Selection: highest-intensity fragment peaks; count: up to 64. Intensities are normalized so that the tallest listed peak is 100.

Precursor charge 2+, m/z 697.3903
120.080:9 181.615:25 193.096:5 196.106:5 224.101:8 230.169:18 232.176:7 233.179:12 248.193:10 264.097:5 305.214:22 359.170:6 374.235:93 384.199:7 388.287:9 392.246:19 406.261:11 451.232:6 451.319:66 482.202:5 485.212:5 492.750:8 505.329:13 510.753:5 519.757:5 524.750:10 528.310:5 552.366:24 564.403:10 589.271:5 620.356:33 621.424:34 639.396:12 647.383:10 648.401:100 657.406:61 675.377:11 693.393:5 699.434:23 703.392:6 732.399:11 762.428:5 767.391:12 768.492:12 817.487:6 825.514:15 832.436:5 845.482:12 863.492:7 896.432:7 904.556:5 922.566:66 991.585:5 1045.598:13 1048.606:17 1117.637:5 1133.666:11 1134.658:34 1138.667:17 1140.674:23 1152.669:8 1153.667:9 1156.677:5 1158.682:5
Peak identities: 451.319 [y1 +K[+304.2071]]; 564.403 [y2 +I]; 621.424 [y3 +G]; 768.492 [y4 +F]; 825.514 [y5 +G]; 922.566 [y6 +P]; 528.310 [b3-H3PO4]; 675.377 [b4-H3PO4]; 732.399 [b5-H3PO4]; 845.482 [b6-H3PO4]; 648.401 [p-H3PO4 2+]; 359.170 [int PGFG]; 120.080 [F immonium]; 305.214 [cleaved tag]
Assignment: [+304.2071]-S[+79.9663]PGFGIK[+304.2071], secure
PTMs: a TMTpro tag on the N-terminus, phosphorylation on S1 and a TMTpro tag on K7
Chemical formula: C49[13C]14H103N10[15N]4O18P
Calculated mass: 1392.7663 Da
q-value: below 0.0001
Protein's organism: Homo sapiens
Order not shown by the fragments: none

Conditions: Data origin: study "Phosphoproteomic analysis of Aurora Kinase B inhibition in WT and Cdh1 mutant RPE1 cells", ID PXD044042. In terms of species, the sample is from Homo sapiens. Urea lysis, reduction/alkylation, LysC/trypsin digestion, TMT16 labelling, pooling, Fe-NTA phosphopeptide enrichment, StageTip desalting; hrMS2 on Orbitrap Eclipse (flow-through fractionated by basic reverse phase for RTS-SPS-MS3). Sample details: strain: RPE1; material: cells; tmt mix: wild type and Cdh1 mutant, barasertib and untreated. Protease: trypsin. Acquisition details: instrument Orbitrap Eclipse, fragmentation HCD.